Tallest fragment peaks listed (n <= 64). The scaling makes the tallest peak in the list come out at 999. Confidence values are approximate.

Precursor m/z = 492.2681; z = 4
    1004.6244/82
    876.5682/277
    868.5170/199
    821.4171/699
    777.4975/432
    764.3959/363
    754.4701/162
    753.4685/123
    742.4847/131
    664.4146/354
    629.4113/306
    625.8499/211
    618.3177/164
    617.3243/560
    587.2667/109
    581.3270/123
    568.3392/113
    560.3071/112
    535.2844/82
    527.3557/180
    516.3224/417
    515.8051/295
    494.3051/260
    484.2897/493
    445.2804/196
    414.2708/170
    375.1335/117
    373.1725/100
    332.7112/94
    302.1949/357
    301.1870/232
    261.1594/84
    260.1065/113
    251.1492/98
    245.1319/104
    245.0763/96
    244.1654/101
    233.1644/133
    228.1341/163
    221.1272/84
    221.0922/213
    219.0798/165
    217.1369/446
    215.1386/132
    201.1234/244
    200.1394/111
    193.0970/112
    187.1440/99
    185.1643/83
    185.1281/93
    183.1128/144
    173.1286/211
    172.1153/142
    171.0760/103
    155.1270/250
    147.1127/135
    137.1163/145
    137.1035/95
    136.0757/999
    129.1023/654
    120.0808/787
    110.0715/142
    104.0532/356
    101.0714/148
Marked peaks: 101.0714: imm Q | 104.0532: imm M | 110.0715: imm H | 129.1023: y1-H2O | 147.1127: y1 | 217.1369: a2 | 244.1654: y2 | 245.1319: b2 | 301.1870: y3 | 332.7112: y6^2 | 373.1725: internal KN[Deamidated]E | 375.1335: internal DMQ | 414.2708: y4 | 494.3051: y9-NH3^2 | 527.3557: y5 | 568.3392: y10^2 | 625.8499: y11^2 | 664.4146: y6 | 777.4975: y7 | 876.5682: y8 | 1004.6244: y9
Peptide matches:
1. MIKN[Deamidated]EVDMQVLHLLGPK (confidence 0.98)
Precursor error: +0.3 ppm
Matched intensity: 32%
From protein: Glutamine--tRNA ligase (QARS1, P47897)
Position in protein: 164-180
Organism: Homo sapiens
Residues whose order the peaks leave open: M1-I2, K3-V6

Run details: The specimen is from Homo sapiens. Recorded for this sample: material: prostate tissue, FFPE radical prostatectomy; extract: whole cell protein extract, FASP digest; method: super-SILAC spike-in, SAX fractionation, Q Exactive. Protein cleavage by trypsin. Spectra were acquired by HCD fragmentation.